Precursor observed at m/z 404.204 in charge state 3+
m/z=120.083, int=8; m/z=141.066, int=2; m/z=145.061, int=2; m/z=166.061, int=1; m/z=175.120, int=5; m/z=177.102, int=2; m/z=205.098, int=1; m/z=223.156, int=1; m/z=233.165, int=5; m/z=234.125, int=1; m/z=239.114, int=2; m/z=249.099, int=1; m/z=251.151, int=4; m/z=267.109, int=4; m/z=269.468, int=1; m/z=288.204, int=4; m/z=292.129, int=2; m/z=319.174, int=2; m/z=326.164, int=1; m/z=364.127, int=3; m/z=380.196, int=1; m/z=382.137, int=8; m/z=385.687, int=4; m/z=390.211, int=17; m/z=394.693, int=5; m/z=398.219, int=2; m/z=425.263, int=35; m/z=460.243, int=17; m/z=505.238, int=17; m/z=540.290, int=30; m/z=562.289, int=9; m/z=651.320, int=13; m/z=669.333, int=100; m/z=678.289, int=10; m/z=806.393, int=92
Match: SGFIHEDHLR, probability 0.99
PTMs: none
Elemental formula: C53H79N17O16
Calculated monoisotopic mass: 1209.5891 Da
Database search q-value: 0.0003
From protein: Myosin regulatory light polypeptide 9 (MYL9, P24844)
Position in protein: 115-124
Peptide ends: one end was not made by the enzyme
Residues whose order the peaks leave open: none
Labelled peaks: {"imm F": 120.083, "b2": 145.061, "y1": 175.120, "internal GF-28": 177.102, "internal GF": 205.098, "internal IH-28": 223.156, "internal HE-28": 239.114, "internal HE-18": 249.099, "internal IH": 251.151, "internal HE": 267.109, "y2": 288.204, "b3": 292.129, "y5-18^2": 326.164, "internal HED-18": 364.127, "internal IHE": 380.196, "internal HED": 382.137, "y6-18^2": 394.693, "internal FIH": 398.219, "y3": 425.263, "y7^2": 460.243, "y4": 540.290, "y9^2": 562.289, "y5-18": 651.320, "y5": 669.333, "y6": 806.393}

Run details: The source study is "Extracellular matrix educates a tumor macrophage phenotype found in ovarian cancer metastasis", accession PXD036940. Organism(s): Homo sapiens. The study asks whether the tumor extracellular matrix directly educates tumor-associated macrophage phenotypes in ovarian cancer omental metastasis. Patient metastatic tissues were decellularized, and their ECM composition was profiled by ECM-focused proteomics; these profiles were grouped into ECM composition groups and related to disease score and immune cell counts. Monocytes were then cultured on the decellularized tissues. Recorded for this sample: clinical group: ovarian cancer metastasis; extract: ECM enrichment, urea solubilization, trypsin digest. Digestion: trypsin. MS used: Q Exactive.